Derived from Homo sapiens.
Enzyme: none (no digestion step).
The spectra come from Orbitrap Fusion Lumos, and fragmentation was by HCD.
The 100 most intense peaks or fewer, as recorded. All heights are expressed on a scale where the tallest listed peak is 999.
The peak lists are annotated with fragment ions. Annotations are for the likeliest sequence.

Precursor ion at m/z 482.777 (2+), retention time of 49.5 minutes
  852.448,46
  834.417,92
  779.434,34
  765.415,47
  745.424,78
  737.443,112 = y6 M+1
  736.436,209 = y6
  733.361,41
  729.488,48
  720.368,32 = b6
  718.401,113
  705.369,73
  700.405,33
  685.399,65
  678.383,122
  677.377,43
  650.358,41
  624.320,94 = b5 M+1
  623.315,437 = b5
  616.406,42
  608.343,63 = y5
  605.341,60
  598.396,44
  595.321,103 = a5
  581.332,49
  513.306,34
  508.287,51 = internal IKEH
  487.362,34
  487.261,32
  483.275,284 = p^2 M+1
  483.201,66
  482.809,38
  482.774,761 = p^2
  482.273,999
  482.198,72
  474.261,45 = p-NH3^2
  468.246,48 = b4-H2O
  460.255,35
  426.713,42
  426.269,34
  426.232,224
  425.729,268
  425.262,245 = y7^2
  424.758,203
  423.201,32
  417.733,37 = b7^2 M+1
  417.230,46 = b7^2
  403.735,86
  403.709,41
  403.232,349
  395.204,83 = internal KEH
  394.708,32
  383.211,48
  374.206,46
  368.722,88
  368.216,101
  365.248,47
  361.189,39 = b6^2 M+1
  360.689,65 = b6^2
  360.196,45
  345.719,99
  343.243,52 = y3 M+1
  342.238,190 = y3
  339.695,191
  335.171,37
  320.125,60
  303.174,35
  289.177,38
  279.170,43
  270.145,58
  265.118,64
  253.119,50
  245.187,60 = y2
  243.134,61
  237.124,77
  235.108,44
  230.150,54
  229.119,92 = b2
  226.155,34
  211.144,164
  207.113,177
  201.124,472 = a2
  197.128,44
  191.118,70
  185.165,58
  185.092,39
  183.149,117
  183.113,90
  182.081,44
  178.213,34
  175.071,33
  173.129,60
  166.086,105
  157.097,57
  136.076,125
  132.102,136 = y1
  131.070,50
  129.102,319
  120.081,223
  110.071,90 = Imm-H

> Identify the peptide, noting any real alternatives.
* DIKEHPLL (prob. 98%)

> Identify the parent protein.
T-cell activation Rho GTPase-activating protein (TAGAP, Q8N103), residues 29 to 36.